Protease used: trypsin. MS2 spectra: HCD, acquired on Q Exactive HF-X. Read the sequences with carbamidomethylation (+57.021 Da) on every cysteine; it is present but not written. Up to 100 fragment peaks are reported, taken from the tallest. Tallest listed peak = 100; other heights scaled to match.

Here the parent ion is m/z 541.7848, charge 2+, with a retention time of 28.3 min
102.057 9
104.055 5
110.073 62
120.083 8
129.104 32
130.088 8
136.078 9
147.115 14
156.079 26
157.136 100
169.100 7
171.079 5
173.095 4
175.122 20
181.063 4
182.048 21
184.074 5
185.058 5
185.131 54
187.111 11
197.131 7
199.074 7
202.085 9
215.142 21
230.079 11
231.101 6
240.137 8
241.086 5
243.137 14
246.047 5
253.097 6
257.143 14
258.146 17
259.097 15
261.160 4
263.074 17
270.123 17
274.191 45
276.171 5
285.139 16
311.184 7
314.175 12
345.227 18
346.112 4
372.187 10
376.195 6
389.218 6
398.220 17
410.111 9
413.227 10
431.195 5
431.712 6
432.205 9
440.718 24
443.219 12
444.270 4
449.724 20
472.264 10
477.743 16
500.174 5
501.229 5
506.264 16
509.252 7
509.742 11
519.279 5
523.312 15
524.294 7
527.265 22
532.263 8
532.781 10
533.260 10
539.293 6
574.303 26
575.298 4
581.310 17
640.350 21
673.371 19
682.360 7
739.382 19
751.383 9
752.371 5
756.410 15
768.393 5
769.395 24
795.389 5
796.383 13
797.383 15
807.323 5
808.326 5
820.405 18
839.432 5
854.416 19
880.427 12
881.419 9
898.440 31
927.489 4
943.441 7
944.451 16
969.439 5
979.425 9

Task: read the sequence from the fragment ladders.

Since the precursor at m/z 541.7848 has charge 2+, its neutral mass is 1081.555 Da.

From the C-terminus, the y series, with water plus one proton (19.018) as its origin:
y1 156.079: +137.061 = H
y2 270.123: +114.044 = N
y3 398.220: +128.097 = K
y4 527.265: +129.045 = E
y5 640.350: +113.085 = L/I
y6 769.395: +129.045 = E
y7 898.440: +129.045 = E
Last y ion to whole peptide (MH+): 184.12 = a gap (could be A + L/I, in either order)

The b series is read from the N-terminus and starts from a proton (1.007):
b2 185.131: +184.124 = a gap (could be A + L/I, in either order)
b3 314.175: +129.044 = E
b4 443.219: +129.044 = E
b(n) 927.489: +484.270 = an unresolved gap
Beyond the last b ion, up to the whole peptide (MH+, less water): 137.06 = H

The steps fix [184.124]EELEKNH, where a mass stands for residues that they leave open. Mass does not tell L from I, so L stands for either.

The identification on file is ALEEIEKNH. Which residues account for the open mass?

184.124: AL, 184.121 by calculation
The peptide's calculated mass is 1081.540 Da.

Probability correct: 99%
Peaks accounted for:
102.057  immonium E
110.073  immonium H
156.079  y(1)
157.136  a(2)
185.131  b(2)
253.097  y(2)-NH3
270.123  y(2)
314.175  b(3)
376.195  y(6)-H2O^2
398.220  y(3)
440.718  y(7)-H2O^2
443.219  b(4)
449.724  y(7)^2
501.229  int. EEIE
506.264  y(8)^2
509.252  y(4)-H2O
527.265  y(4)
532.781  prec-H2O^2
640.350  y(5)
751.383  y(6)-H2O
752.371  y(6)-NH3
769.395  y(6)
880.427  y(7)-H2O
881.419  y(7)-NH3
898.440  y(7)
927.489  b(8)